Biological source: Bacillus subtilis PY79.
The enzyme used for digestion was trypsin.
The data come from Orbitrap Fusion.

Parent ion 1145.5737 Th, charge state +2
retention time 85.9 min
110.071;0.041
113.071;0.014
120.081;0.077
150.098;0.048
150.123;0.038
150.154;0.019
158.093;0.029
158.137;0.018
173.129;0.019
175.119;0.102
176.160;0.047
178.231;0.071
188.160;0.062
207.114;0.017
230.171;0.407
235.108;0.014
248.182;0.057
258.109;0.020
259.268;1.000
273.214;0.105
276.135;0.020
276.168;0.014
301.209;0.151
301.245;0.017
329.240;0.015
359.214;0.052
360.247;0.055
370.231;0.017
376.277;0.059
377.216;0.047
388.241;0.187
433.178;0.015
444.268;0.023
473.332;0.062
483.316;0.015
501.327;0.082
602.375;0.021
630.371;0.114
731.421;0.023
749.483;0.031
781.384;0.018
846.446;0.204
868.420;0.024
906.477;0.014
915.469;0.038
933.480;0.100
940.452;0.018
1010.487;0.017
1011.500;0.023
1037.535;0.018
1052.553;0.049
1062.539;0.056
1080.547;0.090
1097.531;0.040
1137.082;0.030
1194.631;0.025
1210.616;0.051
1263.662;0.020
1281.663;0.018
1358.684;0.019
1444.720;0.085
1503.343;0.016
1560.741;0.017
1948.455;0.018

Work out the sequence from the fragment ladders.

For the precursor at m/z 1145.5737 in charge state 2+, the neutral mass is 2289.133 Da.

y ladder from the C-terminus, baseline water + proton = 19.018:
y1 175.119: +156.101 = R
y2 276.168: +101.049 = T
y3 377.216: +101.048 = T
y 781.384: +404.168 = a gap (residues unknown)
y 868.420: +87.036 = S
y 1010.487: +142.067 = perhaps A + A
y 1097.531: +87.044 = S
y 1210.616: +113.085 = L/I
y 1444.720: +234.104 = a mass that would fit A + Y, or F + S, or H + P
From the last y ion up to MH+: 845.42 = a gap (residues unknown)

b ions, from the N-terminus, starting at a proton (1.007):
b1 301.209: +300.202 = A with the terminal +229.16
b2 388.241: +87.032 = S
b3 501.327: +113.086 = L/I
b4 630.371: +129.044 = E
b5 731.421: +101.050 = T
b6 846.446: +115.025 = D
b7 933.480: +87.034 = S
b8 1080.547: +147.067 = F

Combined: [+229.1629]-ASLETDSFLS<142.067>S<404.168>TTR. These steps give only the mass of each gap. Each L may be isoleucine.

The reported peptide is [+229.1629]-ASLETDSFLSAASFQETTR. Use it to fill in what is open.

142.067 = AA (calculated 142.074)
404.168 = FQE (calculated 404.170)
Peptide mass: 2289.133 Da (calculated).

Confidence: almost certain
Fragment ions: 120.08 (imm(F)), 158.09 (y1-17), 175.12 (y1), 207.11 (int(SF-28)), 230.17 (whole tag), 235.11 (int(SF)), 258.11 (int(QE)), 273.21 (a1), 276.14 (int(FQ)), 276.17 (y2), 301.21 (b1), 360.25 (a2), 370.23 (b2-18), 377.22 (y3), 388.24 (b2), 473.33 (a3), 483.32 (b3-18), 501.33 (b3), 602.38 (a4), 630.37 (b4), 731.42 (b5), 781.38 (y6), 846.45 (b6), 868.42 (y7), 915.47 (b7-18), 933.48 (b7), 1010.49 (y9), 1052.55 (a8), 1062.54 (b8-18), 1080.55 (b8), 1097.53 (y10), 1210.62 (y11), 1444.72 (y13)